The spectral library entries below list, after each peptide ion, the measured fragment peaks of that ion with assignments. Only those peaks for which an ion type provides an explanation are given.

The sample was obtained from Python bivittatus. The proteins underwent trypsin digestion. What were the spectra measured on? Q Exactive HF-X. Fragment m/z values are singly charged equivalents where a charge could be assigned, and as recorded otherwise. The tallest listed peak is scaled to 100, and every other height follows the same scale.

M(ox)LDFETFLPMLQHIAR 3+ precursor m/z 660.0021
120.081(46%) [immonium F] / 175.119(9%) [y(1)] / 197.129(8%) [b(2)-CH4SO] / 201.106(9%) [internal PM-CO] / 221.128(9%) [internal TF-CO] /
229.101(9%) [internal PM] / 233.132(38%) [a(2)] / 235.108(10%) [internal DF-CO] / 246.156(7%) [y(2)] / 249.123(11%) [internal TF] /
261.126(21%) [b(2)] / 263.103(9%) [internal DF] / 277.118(7%) [internal FE] / 312.155(8%) [b(3)-CH4SO] / 342.185(5%) [internal LPM] /
359.240(7%) [y(3)] / 360.155(11%) [internal FET-H2O] / 376.154(17%) [b(3)] / 378.166(8%) [internal FET] / 392.145(5%) [internal DFE] /
493.192(5%) [internal DFET] / 496.299(18%) [y(4)] / 607.302(6%) [internal PMLQH] / 624.357(19%) [y(5)] / 689.313(4%) [b(6)-CH4SO] /
720.384(7%) [internal PMLQHI] / 735.299(4%) [b(6)-H2O] / 737.442(27%) [y(6)] / 836.383(5%) [b(7)-CH4SO] / 868.482(24%) [y(7)] /
965.534(100%) [y(8)] / 1078.619(24%) [y(9)] / 1225.687(11%) [y(10)]
Posterior probability: 0.99

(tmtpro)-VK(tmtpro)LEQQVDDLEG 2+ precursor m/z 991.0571
305.214(6%) [whole tag] / 376.288(3%) [a(1)] / 404.283(12%) [b(1)] / 836.585(9%) [b(2)] / 949.668(7%) [b(3)] /
1078.712(17%) [b(4)] / 1206.770(21%) [b(5)] / 1306.833(12%) [a(6)] / 1334.828(44%) [b(6)] / 1405.901(6%) [a(7)] /
1433.896(21%) [b(7)] / 1548.924(27%) [b(8)] / 1577.835(3%) [y(11)] / 1646.926(7%) [b(9)-NH3] / 1663.950(100%) [b(9)] /
1749.040(8%) [a(10)] / 1777.035(17%) [b(10)] / 1888.056(3%) [b(11)-H2O] / 1906.077(15%) [b(11)] / 1981.106(30%) [precursor]
Posterior probability: 0.99

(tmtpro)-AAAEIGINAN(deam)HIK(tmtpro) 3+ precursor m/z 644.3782
110.072(88%) [immonium H] / 305.215(29%) [whole tag] / 376.252(20%) [b(1)] / 447.289(11%) [b(2)] / 451.320(100%) [y(1)] /
518.326(17%) [b(3)] / 564.404(44%) [y(2)] / 647.369(54%) [b(4)] / 701.463(44%) [y(3)] / 760.453(27%) [b(5)] /
816.491(9%) [y(4)] / 817.474(60%) [b(6)] / 930.559(13%) [b(7)] / 1001.570(19%) [y(6)] / 1171.676(16%) [y(8)] /
1230.667(21%) [b(10)] / 1339.729(8%) [a(11)] / 1367.724(17%) [b(11)] / 1931.120(20%) [precursor]
Posterior probability: 0.98

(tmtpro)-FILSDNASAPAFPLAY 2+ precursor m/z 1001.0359
120.081(16%) [immonium F] / 141.102(21%) [internal AP-CO] / 169.097(68%) [internal AP] / 182.081(10%) [y(1)] / 183.149(93%) [internal PL-CO] /
185.128(11%) [internal LA] / 211.144(93%) [internal PL] / 240.134(9%) [internal APA] / 245.128(11%) [internal FP] / 253.118(16%) [y(2)] /
282.181(76%) [internal PLA] / 316.165(39%) [internal PAF] / 358.209(12%) [internal FPL] / 429.250(13%) [internal AFPL] / 452.283(46%) [b(1)] /
463.255(92%) [y(4)] / 526.302(10%) [internal PAFPL] / 565.366(66%) [b(2)] / 597.339(15%) [internal PAFPLA] / 610.322(15%) [y(5)] /
678.451(89%) [b(3)] / 765.482(35%) [b(4)] / 880.510(64%) [b(5)] / 994.551(43%) [b(6)] / 1037.592(10%) [a(7)] /
1065.589(98%) [b(7)] / 1124.623(9%) [a(8)] / 1134.610(70%) [b(8)-H2O] / 1152.621(86%) [b(8)] / 1195.662(16%) [a(9)] /
1205.645(100%) [b(9)-H2O] / 1223.658(89%) [b(9)] / 1391.751(21%) [b(11)]
Posterior probability: 0.99

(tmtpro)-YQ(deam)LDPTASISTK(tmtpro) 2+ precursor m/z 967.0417
136.076(5%) [immonium Y] / 305.214(14%) [whole tag] / 440.283(8%) [a(1)] / 451.320(25%) [y(1)] / 468.278(21%) [b(1)] /
552.368(14%) [y(2)] / 569.325(4%) [a(2)] / 597.321(25%) [b(2)] / 639.400(32%) [y(3)] / 710.404(15%) [b(3)] /
752.484(8%) [y(4)] / 825.431(100%) [b(4)] / 839.515(14%) [y(5)] / 910.553(8%) [y(6)] / 1023.532(6%) [b(6)] /
1090.644(6%) [y(8)-H2O] / 1094.568(7%) [b(7)] / 1108.654(70%) [y(8)] / 1163.588(6%) [b(8)-H2O] / 1181.600(8%) [b(8)] /
1223.679(10%) [y(9)] / 1276.675(6%) [b(9)-H2O] / 1294.686(4%) [b(9)] / 1336.764(4%) [y(10)] / 1933.078(88%) [precursor]
Posterior probability: 0.99

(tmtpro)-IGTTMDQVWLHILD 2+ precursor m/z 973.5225
110.072(70%) [immonium H] / 159.092(36%) [immonium W] / 223.156(18%) [internal LH-CO] / 244.093(5%) [internal DQ] / 251.151(32%) [internal LH] /
305.214(8%) [whole tag] / 364.234(11%) [internal LHI] / 390.304(5%) [a(1)] / 418.299(16%) [b(1)] / 437.230(9%) [internal WLH] /
475.320(4%) [b(2)] / 497.272(14%) [y(4)] / 550.314(4%) [internal WLHI] / 576.367(7%) [b(3)] / 677.415(13%) [b(4)] /
808.456(5%) [b(5)] / 923.483(34%) [b(6)] / 1051.541(57%) [b(7)] / 1122.609(4%) [a(8)] / 1150.610(100%) [b(8)] /
1308.691(6%) [a(9)] / 1336.688(55%) [b(9)] / 1449.774(32%) [b(10)] / 1586.832(26%) [b(11)]
Posterior probability: 0.99